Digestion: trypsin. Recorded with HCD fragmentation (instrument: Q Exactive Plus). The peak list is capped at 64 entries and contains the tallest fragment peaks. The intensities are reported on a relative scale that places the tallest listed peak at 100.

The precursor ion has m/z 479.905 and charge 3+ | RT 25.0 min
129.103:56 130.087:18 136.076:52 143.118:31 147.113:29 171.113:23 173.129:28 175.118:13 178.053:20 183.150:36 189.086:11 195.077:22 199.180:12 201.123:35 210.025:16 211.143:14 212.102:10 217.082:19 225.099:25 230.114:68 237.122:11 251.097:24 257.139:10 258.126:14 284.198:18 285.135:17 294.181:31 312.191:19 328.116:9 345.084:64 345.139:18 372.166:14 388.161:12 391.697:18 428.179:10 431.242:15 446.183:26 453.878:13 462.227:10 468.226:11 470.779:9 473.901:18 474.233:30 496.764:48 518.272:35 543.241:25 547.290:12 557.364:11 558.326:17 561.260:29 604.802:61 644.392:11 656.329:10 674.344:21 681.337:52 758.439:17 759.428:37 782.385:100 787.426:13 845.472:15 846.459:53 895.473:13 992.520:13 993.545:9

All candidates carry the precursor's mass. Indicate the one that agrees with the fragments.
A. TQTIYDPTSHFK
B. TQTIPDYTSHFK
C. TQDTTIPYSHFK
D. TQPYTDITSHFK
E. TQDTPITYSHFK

E fits best. b and y ions that find a matching peak: 6 for A, 9 for B, 12 for C, 6 for D and 17 for E.

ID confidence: 99%
Fragment ions:
782.39,y6
230.11,b2
604.80,y10++
129.10,y1-H2O
681.34,y5
136.08,Imm-Y
496.76,y8++
183.15,internal PI-CO
518.27,y4
294.18,y2
474.23,p-NH3+++
147.11,y1
446.18,b4
225.10,internal SH
543.24,b5
217.08,internal DT
312.19,internal TPI
130.09,y1-NH3
391.70,y6++
345.14,b3
473.90,p-H2O+++
285.14,internal HF
431.24,y3
211.14,internal PI
372.17,internal SHF
992.52,y8
895.47,y7
547.29,y9++
388.16,internal YSH
189.09,internal DT-CO
212.10,b2-H2O
656.33,b6
428.18,b4-H2O
257.14,internal HF-CO
328.12,b3-NH3